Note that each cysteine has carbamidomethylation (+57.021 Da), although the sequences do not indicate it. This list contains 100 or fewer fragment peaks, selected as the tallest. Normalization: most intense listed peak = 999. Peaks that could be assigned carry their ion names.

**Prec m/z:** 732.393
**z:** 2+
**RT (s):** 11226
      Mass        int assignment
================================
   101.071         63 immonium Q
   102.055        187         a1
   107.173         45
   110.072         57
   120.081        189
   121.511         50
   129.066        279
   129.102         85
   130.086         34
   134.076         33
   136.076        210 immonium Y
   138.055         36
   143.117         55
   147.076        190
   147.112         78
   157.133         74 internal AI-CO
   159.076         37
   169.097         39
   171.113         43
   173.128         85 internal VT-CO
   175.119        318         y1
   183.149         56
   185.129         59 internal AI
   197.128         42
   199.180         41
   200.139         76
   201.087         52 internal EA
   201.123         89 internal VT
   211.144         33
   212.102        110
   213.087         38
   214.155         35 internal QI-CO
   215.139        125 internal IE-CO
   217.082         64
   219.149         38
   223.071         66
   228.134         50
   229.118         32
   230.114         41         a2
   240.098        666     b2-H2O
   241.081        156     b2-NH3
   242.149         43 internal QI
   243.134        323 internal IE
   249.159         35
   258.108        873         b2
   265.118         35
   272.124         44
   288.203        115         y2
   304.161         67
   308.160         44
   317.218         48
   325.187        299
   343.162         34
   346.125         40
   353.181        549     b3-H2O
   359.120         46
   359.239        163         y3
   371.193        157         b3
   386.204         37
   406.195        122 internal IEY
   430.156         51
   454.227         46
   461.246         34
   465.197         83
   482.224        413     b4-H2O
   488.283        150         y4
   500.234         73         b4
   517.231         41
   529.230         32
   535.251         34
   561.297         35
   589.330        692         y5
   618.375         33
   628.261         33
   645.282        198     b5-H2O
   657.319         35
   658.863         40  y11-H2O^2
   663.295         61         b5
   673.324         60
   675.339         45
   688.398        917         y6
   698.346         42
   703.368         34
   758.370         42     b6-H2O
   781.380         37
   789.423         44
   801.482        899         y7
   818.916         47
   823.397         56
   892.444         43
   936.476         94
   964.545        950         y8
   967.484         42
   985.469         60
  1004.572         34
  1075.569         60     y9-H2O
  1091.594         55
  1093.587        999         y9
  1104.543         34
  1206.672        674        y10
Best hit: EQIEYLVTEAIR
Conf.: very strong, 99%
Modified residues: none | Molecular formula: C65H106N16O22 | Theoretical neutral mass: 1462.7668 Da | Intensity explained: 74% | Backbone bonds with an ion: 10 of 11 | Measured neutral mass: 1462.771 Da | Order not shown by the fragments: E1-Q2

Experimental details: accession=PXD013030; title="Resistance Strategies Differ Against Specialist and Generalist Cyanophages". Sample details: organism: Synechococcus; treatment: uninfected. Peptides were produced with trypsin as the protease. Fragmentation was carried out by HCD, with Q Exactive as the instrument.